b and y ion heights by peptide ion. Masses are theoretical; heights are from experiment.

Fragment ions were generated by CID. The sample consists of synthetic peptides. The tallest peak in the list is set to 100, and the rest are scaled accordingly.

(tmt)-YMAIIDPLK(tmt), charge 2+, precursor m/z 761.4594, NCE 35
1) 376.276;14 <y1>
2) 393.234;6 <b1>
3) 489.360;2 <y2>
4) 499.826;2 <y7++>
5) 524.274;8 <b2>
6) 586.413;100 <y3>
7) 595.311;16 <b3>
8) 701.440;7 <y4>
9) 708.395;20 <b4>
10) 814.524;7 <y5>
11) 821.479;11 <b5>
12) 927.608;5 <y6>
13) 936.506;85 <b6>
14) 998.645;5 <y7>
15) 1129.685;4 <y8>
16) 1146.643;2 <b8>

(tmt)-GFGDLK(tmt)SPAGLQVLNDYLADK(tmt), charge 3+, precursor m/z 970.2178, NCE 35
1) 287.192;3 <b1>
2) 338.216;1 <y4++>
3) 376.276;56 <y1>
4) 419.747;2 <y5++>
5) 434.260;6 <b2>
6) 477.261;6 <y6++>
7) 491.282;11 <b3>
8) 534.282;4 <y7++>
9) 538.829;6 <b6++>
10) 562.340;18 <y3>
11) 582.345;17 <b7++>
12) 590.824;3 <y8++>
13) 606.308;53 <b4>
14) 630.871;5 <b8++>
15) 640.358;4 <y9++>
16) 666.390;17 <b9++>
17) 675.424;20 <y4>
18) 694.901;19 <b10++>
19) 704.388;7 <y10++>
20) 719.393;8 <b5>
21) 751.443;41 <b11++>
22) 760.930;6 <y11++>
23) 789.440;7 <y12++>
24) 815.472;62 <b12++>
25) 824.959;7 <y13++>
26) 838.487;60 <y5>
27) 865.006;29 <b13++>
28) 873.485;7 <y14++>
29) 917.001;28 <y15++>
30) 921.548;64 <b14++>
31) 953.514;40 <y6>
32) 978.570;3 <b15++>
33) 1036.083;100 <b16++>
34) 1067.557;29 <y7>
35) 1076.651;10 <b6>
36) 1095.630;10 <y16++>
37) 1117.615;19 <b17++>
38) 1152.172;53 <y17++>
39) 1163.682;14 <b7>
40) 1174.157;36 <b18++>
41) 1180.641;29 <y8>
42) 1209.686;37 <y18++>
43) 1238.197;20 <y19++>
44) 1260.735;3 <b8>
45) 1267.189;79 <b20++>
46) 1279.710;13 <y9>
47) 1311.731;9 <y20++>
48) 1331.772;17 <b9>
49) 1388.794;3 <b10>
50) 1407.768;6 <y10>
51) 1501.878;6 <b11>
52) 1520.852;2 <y11>
53) 1577.874;6 <y12>
54) 1629.937;2 <b12>
55) 1729.005;3 <b13>
56) 1745.964;9 <y14>
57) 1832.996;2 <y15>
58) 1842.089;4 <b14>
59) 1956.132;1 <b15>

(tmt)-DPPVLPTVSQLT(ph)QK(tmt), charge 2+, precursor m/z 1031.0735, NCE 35
1) 345.197;53 <b1>
2) 376.276;18 <y1>
3) 442.250;4 <b2>
4) 504.334;21 <y2>
5) 539.303;2 <b3>
6) 556.799;3 <y7++>
7) 638.371;23 <b4>
8) 655.850;3 <y9++>
9) 685.348;3 <y3>
10) 712.392;3 <y10++>
11) 751.455;41 <b5>
12) 761.926;1 <y11++>
13) 798.432;3 <y4>
14) 810.452;100 <y12++>
15) 848.508;2 <b6>
16) 858.979;63 <y13++>
17) 926.491;7 <y5>
18) 949.556;9 <b7>
19) 1013.523;65 <y6>
20) 1048.624;10 <b8>
21) 1112.591;3 <y7>
22) 1135.656;4 <b9>
23) 1213.639;15 <y8>
24) 1263.715;3 <b10>
25) 1310.692;26 <y9>
26) 1376.799;7 <b11>
27) 1423.776;6 <y10>
28) 1522.844;3 <y11>
29) 1619.897;28 <y12>
30) 1685.871;1 <b13>
31) 1716.950;41 <y13>

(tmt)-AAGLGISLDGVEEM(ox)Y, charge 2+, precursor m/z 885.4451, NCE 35
1) 301.207;3 <b1>
2) 329.117;13 <y2>
3) 372.244;6 <b2>
4) 429.266;5 <b3>
5) 458.159;9 <y3>
6) 542.350;23 <b4>
7) 587.202;17 <y4>
8) 599.371;10 <b5>
9) 686.270;3 <y5>
10) 712.456;94 <b6>
11) 743.292;13 <y6>
12) 799.488;20 <b7>
13) 858.319;29 <y7>
14) 912.572;30 <b8>
15) 971.403;11 <y8>
16) 1027.599;28 <b9>
17) 1058.435;52 <y9>
18) 1084.620;9 <b10>
19) 1171.519;3 <y10>
20) 1183.688;100 <b11>
21) 1228.540;11 <y11>
22) 1312.731;28 <b12>
23) 1341.624;1 <y12>
24) 1398.646;5 <y13>
25) 1441.774;19 <b13>
26) 1469.683;3 <y14>

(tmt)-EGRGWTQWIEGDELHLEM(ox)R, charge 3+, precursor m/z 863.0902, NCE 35
1) 615.815;33 <b8++>
2) 672.357;33 <b9++>
3) 736.878;33 <b10++>
4) 765.389;11 <b11++>
5) 814.424;11 <y6>
6) 822.902;100 <b12++>
7) 836.393;89 <y13++>
8) 887.423;33 <b13++>
9) 943.467;33 <y7>
10) 1012.495;22 <b15++>
11) 1069.037;22 <b16++>
12) 1115.515;22 <y9>
13) 1133.558;67 <b17++>
14) 1207.076;11 <b18++>

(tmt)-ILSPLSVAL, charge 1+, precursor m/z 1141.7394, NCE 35
1) 343.254;4 <b1>
2) 456.338;10 <b2>
3) 543.370;13 <b3>
4) 599.376;2 <y6>
5) 753.507;10 <b5>
6) 799.492;4 <y8>
7) 840.539;12 <b6>
8) 939.608;18 <b7>
9) 1010.645;100 <b8>

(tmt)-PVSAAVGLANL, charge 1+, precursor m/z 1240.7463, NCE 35
1) 426.291;14 <b2>
2) 513.323;25 <b3>
3) 584.361;46 <b4>
4) 655.398;96 <b5>
5) 754.466;100 <b6>
6) 811.488;89 <b7>
7) 924.572;96 <b8>
8) 995.609;85 <b9>
9) 1109.652;60 <b10>

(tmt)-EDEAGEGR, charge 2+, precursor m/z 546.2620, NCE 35
1) 175.119;15 <y1>
2) 232.140;67 <y2>
3) 245.124;2 <y5++>
4) 359.213;16 <b1>
5) 361.183;2 <y3>
6) 367.159;3 <y7++>
7) 418.204;8 <y4>
8) 474.240;92 <b2>
9) 489.242;66 <y5>
10) 603.282;47 <b3>
11) 618.284;70 <y6>
12) 674.319;22 <b4>
13) 731.341;21 <b5>
14) 733.311;23 <y7>
15) 860.383;100 <b6>
16) 917.405;27 <b7>

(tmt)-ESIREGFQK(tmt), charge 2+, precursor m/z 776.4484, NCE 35
1) 359.213;9 <b1>
2) 376.276;18 <y1>
3) 419.237;1 <y5++>
4) 446.245;7 <b2>
5) 497.288;3 <y6++>
6) 504.334;7 <y2>
7) 524.785;2 <b7++>
8) 553.830;7 <y7++>
9) 559.329;7 <b3>
10) 588.814;13 <b8++>
11) 597.346;100 <y8++>
12) 651.403;4 <y3>
13) 708.424;31 <y4>
14) 715.430;14 <b4>
15) 837.467;21 <y5>
16) 844.473;14 <b5>
17) 901.494;3 <b6>
18) 993.568;6 <y6>
19) 1048.562;6 <b7>
20) 1106.652;3 <y7>
21) 1176.621;17 <b8>
22) 1193.684;11 <y8>

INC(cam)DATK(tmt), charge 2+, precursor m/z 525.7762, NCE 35
1) 228.134;21 <b2>
2) 332.197;1 <y4++>
3) 376.276;86 <y1>
4) 388.165;29 <b3>
5) 412.213;86 <y5++>
6) 469.234;39 <y6++>
7) 477.323;100 <y2>
8) 503.192;26 <b4>
9) 548.361;45 <y3>
10) 574.229;32 <b5>
11) 663.387;55 <y4>
12) 675.277;17 <b6>
13) 823.418;63 <y5>

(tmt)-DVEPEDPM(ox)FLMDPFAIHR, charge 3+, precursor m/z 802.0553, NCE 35
1) 312.178;9 <y2>
2) 345.197;2 <b1>
3) 425.262;8 <y3>
4) 444.266;4 <b2>
5) 496.299;11 <y4>
6) 573.308;36 <b3>
7) 623.824;3 <y10++>
8) 643.367;11 <y5>
9) 670.361;8 <b4>
10) 697.341;2 <y11++>
11) 740.420;62 <y6>
12) 745.868;32 <y12++>
13) 803.381;1 <y13++>
14) 855.447;32 <y7>
15) 867.903;1 <y14++>
16) 914.430;100 <b6>
17) 916.429;18 <y15++>
18) 986.488;34 <y8>
19) 1011.483;1 <b7>
20) 1030.484;2 <y17++>
21) 1099.572;12 <y9>
22) 1115.524;11 <b17++>
23) 1158.519;13 <b8>
24) 1246.640;7 <y10>
25) 1305.587;4 <b9>
26) 1418.671;2 <b10>
27) 1549.712;2 <b11>
28) 1664.739;13 <b12>